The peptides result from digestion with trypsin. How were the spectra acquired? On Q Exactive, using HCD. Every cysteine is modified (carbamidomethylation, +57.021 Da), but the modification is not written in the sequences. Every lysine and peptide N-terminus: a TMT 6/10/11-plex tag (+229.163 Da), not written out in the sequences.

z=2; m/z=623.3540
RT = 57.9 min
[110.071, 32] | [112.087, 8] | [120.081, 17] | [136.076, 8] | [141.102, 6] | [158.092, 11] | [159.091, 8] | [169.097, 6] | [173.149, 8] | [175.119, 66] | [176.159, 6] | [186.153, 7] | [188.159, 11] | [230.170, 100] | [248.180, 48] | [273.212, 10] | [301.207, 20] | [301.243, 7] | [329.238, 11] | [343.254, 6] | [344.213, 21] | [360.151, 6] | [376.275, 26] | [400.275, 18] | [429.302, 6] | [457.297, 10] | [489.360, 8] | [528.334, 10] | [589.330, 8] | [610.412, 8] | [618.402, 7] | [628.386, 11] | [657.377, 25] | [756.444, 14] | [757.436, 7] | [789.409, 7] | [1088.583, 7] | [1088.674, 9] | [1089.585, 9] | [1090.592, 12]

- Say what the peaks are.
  [(175.119, "y1"), (589.330, "y5"), (789.409, "y7"), (344.213, "b1"), (457.297, "b2"), (528.334, "b3"), (657.377, "b4"), (756.444, "b5"), (158.092, "y1-NH3"), (360.151, "y3-NH3"), (429.302, "a2"), (112.087, "immonium R-NH3"), (230.170, "tag ion")]

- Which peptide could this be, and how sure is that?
  NLAEVLSDR
Reliability: 99%

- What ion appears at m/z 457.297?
  Peak at m/z 457.297, assigned b2: the first 2 residues (NL), charge 1+.

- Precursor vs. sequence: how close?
  Calc. m/z 623.3537, error +0.6 ppm.

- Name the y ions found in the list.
  y1, y5 and y7.

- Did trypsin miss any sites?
  Count: 0.